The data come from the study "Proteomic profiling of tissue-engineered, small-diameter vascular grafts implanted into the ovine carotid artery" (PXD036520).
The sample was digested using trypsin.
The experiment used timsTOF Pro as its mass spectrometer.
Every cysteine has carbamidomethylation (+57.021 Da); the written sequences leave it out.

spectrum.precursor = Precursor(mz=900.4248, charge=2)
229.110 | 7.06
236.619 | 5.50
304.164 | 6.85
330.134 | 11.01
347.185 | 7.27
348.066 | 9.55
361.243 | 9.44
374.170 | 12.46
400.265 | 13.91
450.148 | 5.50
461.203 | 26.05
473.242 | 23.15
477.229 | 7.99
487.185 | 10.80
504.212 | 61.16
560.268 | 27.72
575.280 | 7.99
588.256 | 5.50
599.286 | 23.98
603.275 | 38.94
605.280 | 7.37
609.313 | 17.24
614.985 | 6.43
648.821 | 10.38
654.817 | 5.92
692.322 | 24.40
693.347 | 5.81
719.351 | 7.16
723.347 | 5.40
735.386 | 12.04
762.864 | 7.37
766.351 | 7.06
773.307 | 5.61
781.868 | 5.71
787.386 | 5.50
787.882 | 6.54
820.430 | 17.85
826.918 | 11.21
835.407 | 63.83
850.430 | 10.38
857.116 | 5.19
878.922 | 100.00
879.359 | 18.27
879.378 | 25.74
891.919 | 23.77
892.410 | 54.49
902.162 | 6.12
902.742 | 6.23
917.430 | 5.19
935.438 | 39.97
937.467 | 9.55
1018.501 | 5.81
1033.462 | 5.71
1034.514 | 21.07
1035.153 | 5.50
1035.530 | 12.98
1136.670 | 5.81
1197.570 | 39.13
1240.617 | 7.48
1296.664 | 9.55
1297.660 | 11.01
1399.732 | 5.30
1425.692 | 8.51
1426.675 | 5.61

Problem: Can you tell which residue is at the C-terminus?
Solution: Lysine (K)

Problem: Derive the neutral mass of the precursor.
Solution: The value is 1798.835 Da, the product of (m/z − 1.00728) and 2.

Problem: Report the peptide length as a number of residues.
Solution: Residue count: 16.

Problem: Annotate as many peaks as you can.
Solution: 477.229 y5, 605.280 y6, 692.322 y7, 820.430 y8, 935.438 y9, 1034.514 y10, 1197.570 y11, 599.286 y11 2+, 1296.664 y12, 648.821 y12 2+, 1425.692 y13, 835.407 y15 2+, 504.212 b4, 603.275 b5, 766.351 b6, 588.256 y6-NH3, 917.430 y9-H2O, 575.280 a5, 891.919 precursor-NH3 2+, 374.170 PFE internal, 473.242 PFEV internal, 1297.660 y12 isotope

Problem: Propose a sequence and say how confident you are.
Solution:
1. (+43.01)-SPFEVYVDKSQGDASK (0.90)

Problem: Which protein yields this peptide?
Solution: Filamin A (FLNA, A0AC11E040), residues 428 to 443; it is shared, with other genes numbering 1.